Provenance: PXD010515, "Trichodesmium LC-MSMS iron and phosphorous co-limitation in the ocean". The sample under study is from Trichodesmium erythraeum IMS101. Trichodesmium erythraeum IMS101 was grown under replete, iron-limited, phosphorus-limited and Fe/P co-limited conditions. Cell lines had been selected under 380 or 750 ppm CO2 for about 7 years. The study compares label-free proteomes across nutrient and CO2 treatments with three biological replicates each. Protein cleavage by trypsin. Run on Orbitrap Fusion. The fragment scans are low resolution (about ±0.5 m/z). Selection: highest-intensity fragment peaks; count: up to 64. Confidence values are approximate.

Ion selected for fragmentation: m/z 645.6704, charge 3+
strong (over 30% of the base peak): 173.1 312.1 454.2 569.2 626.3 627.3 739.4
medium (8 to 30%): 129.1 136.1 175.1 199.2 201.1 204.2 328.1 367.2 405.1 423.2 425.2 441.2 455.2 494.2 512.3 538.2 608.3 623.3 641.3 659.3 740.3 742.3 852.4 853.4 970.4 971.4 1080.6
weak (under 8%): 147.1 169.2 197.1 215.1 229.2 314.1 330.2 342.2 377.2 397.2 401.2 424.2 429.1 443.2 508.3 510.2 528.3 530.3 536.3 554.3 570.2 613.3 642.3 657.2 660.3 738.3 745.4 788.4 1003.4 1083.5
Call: SLLDTEPVDLLIGN[Deamidated]SYGK [0.98]
PTMs: deamidation on N14
Calculated monoisotopic mass: 1933.9884 Da
Matched intensity: 68%
Protein match: Nitrogenase molybdenum-iron protein beta chain (nifK, O84930)
Position in protein: 428-445
Neutral mass: 1933.989 Da
Order not fixed by the main ion series: S1-L2, P7-V8
Peak labels:
ion	m/z
y(1)	147.1
y(2)	204.2
y(3)	367.2
y(4)	454.2
y(5)	569.2
y(6)	626.3
y(7)	739.4
y(8)	852.4
y(10)	1080.6
b(2)	201.1
b(3)	314.1
b(4)	429.1
b(5)	530.3
b(6)	659.3
b(9)	970.4
b(10)	1083.5
y(1)-H2O	129.1
y(6)-H2O	608.3
b(5)-H2O	512.3
b(6)-H2O	641.3
b(7)-H2O	738.3
a(2)	173.1
a(4)	401.2
imm. Y	136.1
y(4)+i	455.2
y(5)+i	570.2
y(6)+i	627.3
b(6)-H2O+i	642.3
b(6)+i	660.3
y(7)+i	740.3
y(8)+i	853.4
b(9)+i	971.4